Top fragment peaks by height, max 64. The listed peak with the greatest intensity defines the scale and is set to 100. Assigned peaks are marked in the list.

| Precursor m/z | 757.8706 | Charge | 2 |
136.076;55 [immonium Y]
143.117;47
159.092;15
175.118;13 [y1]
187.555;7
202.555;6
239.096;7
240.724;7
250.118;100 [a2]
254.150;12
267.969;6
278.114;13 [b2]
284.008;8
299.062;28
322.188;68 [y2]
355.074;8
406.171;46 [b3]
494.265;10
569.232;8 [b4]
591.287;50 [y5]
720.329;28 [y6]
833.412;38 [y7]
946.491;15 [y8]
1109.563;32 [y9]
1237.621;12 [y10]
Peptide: [+57.0215]-GYQYLLEPGDFR - medium

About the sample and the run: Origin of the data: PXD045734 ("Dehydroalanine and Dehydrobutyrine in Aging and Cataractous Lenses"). Biological source: Homo sapiens. Conditions of this sample: material: lens fiber cells; extract: urea-insoluble fraction; lens region: inner nucleus. Protein cleavage by trypsin. Mass spectrometer: Q Exactive. Fragmentation method: HCD.